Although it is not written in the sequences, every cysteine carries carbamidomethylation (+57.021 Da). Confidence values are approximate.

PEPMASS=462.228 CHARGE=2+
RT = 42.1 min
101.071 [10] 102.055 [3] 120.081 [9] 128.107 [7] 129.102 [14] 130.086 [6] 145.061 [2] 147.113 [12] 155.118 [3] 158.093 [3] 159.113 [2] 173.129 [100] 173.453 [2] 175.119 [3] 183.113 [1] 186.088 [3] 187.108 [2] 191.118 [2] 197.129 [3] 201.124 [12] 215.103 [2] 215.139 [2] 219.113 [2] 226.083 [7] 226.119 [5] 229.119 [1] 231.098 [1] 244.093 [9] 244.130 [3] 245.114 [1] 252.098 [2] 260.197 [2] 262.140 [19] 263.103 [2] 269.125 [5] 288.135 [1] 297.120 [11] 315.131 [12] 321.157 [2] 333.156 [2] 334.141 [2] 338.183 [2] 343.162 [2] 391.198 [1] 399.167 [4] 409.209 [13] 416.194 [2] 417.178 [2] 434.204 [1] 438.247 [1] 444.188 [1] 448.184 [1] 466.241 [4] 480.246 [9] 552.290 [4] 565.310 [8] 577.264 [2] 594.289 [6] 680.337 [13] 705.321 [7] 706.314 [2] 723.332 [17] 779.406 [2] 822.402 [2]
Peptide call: TVENAFDK
Reliability: almost certain
PTMs: none
Chemical formula: C40H62N10O15
Cleavages seen: 7 of 7
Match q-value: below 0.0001
From protein: Outer membrane autotransporter barrel domain protein (HMPREF0397_1639, D5REK4)
Location: 3154-3161
Species: Fusobacterium nucleatum
Measured neutral mass: 922.441 Da
Order not fixed by the main ion series: none
Labelled peaks:
147.113  y1
262.140  y2
409.209  y3
480.246  y4
594.289  y5
723.332  y6
822.402  y7
201.124  b2
129.102  y1-18
130.086  y1-17
244.130  y2-18
245.114  y2-17
391.198  y3-18
577.264  y5-17
705.321  y6-18
183.113  b2-18
173.129  a2
158.093  int. NA-28
186.088  int. NA
191.118  int. AF-28
219.113  int. AF
226.083  int. EN-18
229.119  int. VE
244.093  int. EN
263.103  int. FD
297.120  int. ENA-18
315.131  int. ENA
333.156  int. NAF
334.141  int. AFD
343.162  int. VEN
448.184  int. NAFD
102.055  imm E
120.081  imm F

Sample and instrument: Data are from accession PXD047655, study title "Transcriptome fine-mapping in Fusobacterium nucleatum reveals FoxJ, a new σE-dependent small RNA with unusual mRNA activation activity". The sample was taken from Fusobacterium nucleatum subsp. nucleatum ATCC 23726. The sample: strain: ATCC 23726; material: cells; genome: NZ_CP028109.1. The digesting enzyme was trypsin. Note that the data were acquired on Orbitrap Fusion with HCD fragmentation.